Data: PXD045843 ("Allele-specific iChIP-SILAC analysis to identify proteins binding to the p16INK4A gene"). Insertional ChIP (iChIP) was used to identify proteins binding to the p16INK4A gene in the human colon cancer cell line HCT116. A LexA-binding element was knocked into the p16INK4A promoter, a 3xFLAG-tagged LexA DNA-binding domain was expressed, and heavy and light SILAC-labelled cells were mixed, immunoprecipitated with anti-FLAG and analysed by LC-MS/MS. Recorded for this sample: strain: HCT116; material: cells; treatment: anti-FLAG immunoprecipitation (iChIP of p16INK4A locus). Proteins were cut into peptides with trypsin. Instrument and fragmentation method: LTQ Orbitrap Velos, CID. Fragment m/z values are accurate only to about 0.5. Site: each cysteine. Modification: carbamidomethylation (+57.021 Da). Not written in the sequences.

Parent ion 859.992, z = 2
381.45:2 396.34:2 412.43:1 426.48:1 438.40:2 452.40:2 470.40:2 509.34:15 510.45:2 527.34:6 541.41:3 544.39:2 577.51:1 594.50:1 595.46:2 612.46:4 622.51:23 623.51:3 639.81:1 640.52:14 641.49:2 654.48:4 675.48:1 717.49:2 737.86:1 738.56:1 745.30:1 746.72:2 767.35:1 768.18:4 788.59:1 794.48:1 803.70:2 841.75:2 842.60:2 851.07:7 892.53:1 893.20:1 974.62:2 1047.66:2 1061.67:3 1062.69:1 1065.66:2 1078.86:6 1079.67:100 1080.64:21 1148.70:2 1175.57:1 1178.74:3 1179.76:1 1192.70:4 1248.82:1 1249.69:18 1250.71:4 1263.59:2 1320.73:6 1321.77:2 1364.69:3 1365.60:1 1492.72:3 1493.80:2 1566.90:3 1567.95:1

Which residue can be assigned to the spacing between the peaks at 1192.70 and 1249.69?
It works out to 56.99, which fits glycine (G) (residue mass 57.02).

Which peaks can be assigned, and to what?
y4 = 541.41; y5 +I = 654.48; y9 = 1079.67; y10 +I = 1192.70; y11 +G = 1249.69; y12 +A = 1320.73; y13^2+ +I = 717.49; y14^2+ +T = 768.18; b5 = 470.40; b6 +G = 527.34; b7 +I = 640.52; b11 = 1065.66; b12 +I = 1178.74; b15 +ECV = 1566.90; y9-18 = 1061.67; b6-18 = 509.34; b7-18 = 622.51; a7 = 612.46; prec-18^2+ = 851.07; b6-18 isotope = 510.45; b7-18 isotope = 623.51; b7 isotope = 641.49; y9 isotope = 1080.64; b12 isotope = 1179.76; y11 isotope = 1250.71; y12 isotope = 1321.77; b15 isotope = 1567.95

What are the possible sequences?
AITIAGIPQSIIECVK[Label:13C(6)] (near certain)